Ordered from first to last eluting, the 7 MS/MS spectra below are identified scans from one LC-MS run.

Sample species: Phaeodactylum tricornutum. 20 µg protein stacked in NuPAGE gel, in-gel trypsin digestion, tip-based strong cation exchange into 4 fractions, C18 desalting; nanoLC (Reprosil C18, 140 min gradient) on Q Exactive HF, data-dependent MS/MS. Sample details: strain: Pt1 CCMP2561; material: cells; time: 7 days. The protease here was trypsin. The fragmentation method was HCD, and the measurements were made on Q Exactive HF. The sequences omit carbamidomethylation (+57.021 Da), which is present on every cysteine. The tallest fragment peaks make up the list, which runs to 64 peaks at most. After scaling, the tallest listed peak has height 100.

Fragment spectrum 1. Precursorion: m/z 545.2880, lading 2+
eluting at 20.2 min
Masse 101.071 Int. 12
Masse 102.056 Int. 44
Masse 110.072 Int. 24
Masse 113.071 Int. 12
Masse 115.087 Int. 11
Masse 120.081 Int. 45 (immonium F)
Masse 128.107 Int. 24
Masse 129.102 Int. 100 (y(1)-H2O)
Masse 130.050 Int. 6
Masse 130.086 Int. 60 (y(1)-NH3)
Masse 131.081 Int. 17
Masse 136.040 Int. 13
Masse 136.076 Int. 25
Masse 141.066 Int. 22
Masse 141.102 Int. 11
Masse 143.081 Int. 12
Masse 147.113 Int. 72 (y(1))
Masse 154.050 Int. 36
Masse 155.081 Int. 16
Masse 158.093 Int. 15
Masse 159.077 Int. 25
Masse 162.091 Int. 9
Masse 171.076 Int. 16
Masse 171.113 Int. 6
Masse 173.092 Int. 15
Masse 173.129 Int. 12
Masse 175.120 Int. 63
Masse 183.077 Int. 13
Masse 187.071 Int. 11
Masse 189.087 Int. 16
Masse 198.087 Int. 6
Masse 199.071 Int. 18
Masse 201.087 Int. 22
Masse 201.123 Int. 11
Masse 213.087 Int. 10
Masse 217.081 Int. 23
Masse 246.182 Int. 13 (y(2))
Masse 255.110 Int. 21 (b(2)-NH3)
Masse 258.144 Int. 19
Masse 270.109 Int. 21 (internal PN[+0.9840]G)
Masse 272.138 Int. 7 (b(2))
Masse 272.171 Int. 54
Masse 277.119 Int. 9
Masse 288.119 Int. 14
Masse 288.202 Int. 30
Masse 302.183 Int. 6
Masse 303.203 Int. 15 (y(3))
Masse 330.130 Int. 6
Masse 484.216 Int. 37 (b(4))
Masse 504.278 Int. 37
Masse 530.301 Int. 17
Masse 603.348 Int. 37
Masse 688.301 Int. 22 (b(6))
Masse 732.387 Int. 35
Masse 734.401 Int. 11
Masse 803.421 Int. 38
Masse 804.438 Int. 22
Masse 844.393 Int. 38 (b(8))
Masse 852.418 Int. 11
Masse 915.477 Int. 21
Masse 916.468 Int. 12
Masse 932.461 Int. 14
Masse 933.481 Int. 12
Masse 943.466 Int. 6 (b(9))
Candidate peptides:
#1 DRPN[+0.9840]GFVGVK [confident]
Modifications: deamidation on N4 | Molecular formula: C48H76N14O15 | Species: Phaeodactylum tricornutum

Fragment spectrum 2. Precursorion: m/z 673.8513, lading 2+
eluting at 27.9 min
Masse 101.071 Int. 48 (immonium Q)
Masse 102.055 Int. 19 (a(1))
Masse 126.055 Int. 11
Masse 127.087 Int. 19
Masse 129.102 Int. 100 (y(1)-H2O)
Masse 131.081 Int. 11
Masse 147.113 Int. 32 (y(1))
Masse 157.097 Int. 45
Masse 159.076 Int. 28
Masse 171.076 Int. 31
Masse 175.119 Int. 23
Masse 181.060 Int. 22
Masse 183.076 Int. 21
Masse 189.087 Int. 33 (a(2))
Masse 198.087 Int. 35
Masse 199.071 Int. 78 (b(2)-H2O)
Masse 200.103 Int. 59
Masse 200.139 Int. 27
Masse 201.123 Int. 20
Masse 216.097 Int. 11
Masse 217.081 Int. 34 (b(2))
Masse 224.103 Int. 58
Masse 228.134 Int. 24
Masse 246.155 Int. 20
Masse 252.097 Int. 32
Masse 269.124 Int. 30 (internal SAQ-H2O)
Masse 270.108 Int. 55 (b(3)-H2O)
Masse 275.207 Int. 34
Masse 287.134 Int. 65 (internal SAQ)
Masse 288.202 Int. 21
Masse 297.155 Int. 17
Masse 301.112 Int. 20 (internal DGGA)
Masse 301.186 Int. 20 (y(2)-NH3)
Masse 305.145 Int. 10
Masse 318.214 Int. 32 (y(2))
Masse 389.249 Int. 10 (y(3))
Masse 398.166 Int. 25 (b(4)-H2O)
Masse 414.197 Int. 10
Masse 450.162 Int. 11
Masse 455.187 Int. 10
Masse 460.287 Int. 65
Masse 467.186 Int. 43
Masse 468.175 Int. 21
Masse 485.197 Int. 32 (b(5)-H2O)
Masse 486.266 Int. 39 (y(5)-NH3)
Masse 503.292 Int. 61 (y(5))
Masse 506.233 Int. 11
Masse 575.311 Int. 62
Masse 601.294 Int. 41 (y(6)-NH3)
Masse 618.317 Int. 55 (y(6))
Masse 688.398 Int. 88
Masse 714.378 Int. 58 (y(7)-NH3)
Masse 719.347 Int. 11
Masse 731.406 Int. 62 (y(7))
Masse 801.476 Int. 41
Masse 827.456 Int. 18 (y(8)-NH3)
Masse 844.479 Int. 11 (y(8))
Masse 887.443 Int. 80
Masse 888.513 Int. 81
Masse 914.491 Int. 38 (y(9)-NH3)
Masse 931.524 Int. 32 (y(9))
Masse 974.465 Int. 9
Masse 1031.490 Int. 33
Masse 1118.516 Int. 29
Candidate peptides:
#1 ESAQSIIDGGAK[+43.0058]K [probable]
Modifications: carbamylation on K12 | Molecular formula: C55H95N17O22 | Species: Phaeodactylum tricornutum

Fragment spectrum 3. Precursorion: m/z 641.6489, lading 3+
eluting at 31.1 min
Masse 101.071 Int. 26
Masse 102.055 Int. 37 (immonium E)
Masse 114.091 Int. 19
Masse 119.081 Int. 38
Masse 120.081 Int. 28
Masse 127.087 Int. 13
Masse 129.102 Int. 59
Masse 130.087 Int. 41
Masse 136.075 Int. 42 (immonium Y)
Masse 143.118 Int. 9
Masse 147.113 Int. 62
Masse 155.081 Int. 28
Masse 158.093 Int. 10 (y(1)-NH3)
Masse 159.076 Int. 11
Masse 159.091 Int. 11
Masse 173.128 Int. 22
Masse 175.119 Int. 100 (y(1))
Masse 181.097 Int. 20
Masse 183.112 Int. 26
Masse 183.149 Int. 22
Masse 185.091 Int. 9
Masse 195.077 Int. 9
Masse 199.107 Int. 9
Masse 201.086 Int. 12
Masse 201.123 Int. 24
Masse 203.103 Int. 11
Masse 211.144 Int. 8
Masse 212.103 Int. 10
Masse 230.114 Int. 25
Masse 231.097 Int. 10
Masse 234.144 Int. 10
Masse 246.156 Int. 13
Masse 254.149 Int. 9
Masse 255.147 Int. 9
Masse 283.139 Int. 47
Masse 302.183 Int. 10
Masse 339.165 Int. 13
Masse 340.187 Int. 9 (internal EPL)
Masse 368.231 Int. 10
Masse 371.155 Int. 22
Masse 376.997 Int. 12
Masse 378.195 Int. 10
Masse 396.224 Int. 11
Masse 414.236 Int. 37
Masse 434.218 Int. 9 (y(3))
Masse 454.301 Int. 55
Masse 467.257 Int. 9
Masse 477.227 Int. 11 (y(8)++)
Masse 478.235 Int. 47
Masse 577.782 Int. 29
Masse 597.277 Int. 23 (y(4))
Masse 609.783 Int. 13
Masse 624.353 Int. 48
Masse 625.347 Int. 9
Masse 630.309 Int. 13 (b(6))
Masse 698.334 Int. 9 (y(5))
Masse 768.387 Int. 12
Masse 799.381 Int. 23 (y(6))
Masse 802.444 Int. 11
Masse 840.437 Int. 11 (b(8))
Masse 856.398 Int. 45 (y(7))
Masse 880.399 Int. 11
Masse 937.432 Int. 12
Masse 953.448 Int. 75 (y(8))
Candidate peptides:
#1 TKAEAEPLEPGTTYCVR with an M+1 precursor [confident]
Modifications: only the fixed ones | Molecular formula: C82H132N22O29S | Species: Phaeodactylum tricornutum

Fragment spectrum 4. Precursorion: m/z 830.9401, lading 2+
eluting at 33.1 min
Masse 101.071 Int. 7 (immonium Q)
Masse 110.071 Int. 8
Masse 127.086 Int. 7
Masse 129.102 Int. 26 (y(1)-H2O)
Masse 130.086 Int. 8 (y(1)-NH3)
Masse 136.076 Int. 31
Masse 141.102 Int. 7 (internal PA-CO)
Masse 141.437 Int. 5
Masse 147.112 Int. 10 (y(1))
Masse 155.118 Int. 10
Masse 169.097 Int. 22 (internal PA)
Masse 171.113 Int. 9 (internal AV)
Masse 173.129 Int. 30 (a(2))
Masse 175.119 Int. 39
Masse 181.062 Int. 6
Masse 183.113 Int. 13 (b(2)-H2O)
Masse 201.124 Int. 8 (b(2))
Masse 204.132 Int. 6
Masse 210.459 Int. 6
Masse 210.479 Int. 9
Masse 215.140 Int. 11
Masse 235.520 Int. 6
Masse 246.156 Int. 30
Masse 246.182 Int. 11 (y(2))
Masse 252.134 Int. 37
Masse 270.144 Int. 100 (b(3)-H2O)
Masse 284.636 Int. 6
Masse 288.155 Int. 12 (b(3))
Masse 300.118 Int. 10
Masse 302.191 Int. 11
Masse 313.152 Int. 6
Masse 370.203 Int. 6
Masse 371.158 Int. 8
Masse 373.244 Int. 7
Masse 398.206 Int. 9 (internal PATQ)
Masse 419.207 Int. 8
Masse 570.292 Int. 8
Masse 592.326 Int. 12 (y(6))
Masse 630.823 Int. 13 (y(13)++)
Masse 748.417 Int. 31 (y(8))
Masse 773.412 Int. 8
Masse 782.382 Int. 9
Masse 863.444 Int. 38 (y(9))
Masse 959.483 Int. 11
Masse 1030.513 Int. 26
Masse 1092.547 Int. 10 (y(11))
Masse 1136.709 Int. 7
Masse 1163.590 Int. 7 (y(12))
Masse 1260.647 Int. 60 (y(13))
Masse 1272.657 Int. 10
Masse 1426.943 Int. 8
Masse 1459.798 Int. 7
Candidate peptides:
#1 LSSIPATQN[+0.9840]GVSTSAVK [confident]
Modifications: deamidation on N9 | Molecular formula: C70H121N19O27 | Species: Phaeodactylum tricornutum

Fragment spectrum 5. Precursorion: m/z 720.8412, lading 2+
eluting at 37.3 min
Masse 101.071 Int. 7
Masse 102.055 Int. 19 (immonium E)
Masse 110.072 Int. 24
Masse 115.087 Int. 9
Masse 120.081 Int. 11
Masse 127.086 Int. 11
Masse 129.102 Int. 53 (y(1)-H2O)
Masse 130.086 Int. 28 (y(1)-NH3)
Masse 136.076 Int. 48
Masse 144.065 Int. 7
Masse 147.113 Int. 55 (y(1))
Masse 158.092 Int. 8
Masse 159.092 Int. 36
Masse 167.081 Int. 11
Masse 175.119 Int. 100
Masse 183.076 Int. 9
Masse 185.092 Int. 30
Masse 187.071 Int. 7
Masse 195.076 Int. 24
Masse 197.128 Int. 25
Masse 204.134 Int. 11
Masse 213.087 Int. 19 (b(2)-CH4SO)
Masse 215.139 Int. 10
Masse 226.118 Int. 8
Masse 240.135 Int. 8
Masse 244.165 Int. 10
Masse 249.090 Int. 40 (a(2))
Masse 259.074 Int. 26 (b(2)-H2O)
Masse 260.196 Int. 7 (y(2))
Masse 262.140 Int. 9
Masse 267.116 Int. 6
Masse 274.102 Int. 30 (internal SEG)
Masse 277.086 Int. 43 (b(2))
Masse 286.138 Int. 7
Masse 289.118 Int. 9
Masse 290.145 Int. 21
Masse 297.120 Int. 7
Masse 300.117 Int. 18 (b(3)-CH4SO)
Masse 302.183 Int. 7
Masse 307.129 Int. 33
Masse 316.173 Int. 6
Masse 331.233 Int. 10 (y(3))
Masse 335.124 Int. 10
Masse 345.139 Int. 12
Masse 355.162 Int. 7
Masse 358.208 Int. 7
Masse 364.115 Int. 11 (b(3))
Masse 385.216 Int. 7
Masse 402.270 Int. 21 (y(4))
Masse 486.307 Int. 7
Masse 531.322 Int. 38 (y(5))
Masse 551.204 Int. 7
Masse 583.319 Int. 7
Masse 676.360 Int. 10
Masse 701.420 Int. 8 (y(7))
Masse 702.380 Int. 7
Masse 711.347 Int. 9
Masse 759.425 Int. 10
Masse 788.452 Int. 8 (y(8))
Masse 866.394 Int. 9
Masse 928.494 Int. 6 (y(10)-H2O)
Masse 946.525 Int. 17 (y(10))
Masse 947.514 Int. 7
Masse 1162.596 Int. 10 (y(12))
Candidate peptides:
#1 M[+15.9949]ESEGTSGIEAALK with an M+2 precursor [confident]
Modifications: oxidation on M1 | Molecular formula: C58H99N15O25S | Species: Phaeodactylum tricornutum

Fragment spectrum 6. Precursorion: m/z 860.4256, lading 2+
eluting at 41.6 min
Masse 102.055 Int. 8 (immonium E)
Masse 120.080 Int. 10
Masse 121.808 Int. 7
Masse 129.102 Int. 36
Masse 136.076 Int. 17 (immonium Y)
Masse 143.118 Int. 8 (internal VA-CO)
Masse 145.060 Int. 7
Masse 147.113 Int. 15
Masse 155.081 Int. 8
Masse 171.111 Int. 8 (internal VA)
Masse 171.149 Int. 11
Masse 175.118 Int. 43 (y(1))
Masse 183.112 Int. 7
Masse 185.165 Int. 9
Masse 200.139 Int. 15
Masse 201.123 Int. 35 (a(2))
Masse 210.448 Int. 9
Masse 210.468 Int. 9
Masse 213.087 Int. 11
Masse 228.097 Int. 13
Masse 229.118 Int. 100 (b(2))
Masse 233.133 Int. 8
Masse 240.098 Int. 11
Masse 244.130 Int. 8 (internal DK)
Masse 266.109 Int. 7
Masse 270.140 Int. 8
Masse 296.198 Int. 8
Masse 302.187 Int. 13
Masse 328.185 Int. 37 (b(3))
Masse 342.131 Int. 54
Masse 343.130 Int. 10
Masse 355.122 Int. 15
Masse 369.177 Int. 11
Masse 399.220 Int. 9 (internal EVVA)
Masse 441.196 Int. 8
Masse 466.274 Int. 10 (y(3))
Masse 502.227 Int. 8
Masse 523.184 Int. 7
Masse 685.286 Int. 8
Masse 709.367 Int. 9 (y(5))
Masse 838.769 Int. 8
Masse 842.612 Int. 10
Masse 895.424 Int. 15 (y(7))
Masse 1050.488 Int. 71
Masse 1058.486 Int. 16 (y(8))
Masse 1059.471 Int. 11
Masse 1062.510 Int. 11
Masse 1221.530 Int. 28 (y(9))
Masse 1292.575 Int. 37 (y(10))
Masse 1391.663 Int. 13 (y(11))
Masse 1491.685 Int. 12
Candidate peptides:
#1 VEVVAYYADQDKYR with an M+1 precursor [confident]
Modifications: none | Molecular formula: C78H115N19O25 | Species: Phaeodactylum tricornutum

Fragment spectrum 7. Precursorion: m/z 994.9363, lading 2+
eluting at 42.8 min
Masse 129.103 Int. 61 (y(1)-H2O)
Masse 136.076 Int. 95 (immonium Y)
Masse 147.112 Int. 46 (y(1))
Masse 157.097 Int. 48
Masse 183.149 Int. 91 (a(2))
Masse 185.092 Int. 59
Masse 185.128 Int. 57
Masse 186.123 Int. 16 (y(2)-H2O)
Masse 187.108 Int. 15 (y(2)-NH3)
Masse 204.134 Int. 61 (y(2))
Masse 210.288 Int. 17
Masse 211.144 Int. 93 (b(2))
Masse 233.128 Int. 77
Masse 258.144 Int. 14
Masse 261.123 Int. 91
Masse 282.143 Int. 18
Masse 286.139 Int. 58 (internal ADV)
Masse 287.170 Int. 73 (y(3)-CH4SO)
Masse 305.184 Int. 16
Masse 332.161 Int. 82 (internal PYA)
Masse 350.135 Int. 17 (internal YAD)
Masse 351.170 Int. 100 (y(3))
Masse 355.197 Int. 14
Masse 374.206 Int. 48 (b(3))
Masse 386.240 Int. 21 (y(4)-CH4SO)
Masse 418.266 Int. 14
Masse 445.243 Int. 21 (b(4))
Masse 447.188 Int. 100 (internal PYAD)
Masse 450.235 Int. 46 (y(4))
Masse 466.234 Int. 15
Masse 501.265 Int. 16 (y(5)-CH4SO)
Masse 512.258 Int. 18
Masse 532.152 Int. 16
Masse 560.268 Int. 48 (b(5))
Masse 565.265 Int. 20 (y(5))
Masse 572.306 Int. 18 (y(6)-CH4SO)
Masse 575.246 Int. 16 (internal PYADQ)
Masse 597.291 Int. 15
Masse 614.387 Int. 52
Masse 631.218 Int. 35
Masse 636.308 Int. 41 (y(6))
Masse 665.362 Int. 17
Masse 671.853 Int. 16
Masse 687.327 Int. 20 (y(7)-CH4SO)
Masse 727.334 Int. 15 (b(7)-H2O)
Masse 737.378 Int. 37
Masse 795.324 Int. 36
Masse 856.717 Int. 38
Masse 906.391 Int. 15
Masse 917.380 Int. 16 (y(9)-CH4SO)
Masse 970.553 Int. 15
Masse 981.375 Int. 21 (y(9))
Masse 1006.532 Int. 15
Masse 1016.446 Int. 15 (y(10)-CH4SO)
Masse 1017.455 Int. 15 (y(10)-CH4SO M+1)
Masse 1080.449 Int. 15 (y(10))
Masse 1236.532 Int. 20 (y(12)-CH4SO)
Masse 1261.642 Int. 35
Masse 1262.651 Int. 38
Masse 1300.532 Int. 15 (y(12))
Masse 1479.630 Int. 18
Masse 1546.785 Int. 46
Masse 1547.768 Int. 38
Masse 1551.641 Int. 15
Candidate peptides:
#1 LPYADQGYVDDDADVM[+15.9949]GK with an M+1 precursor [confident]
Modifications: oxidation on M16 | Molecular formula: C85H126N20O33S | Species: Phaeodactylum tricornutum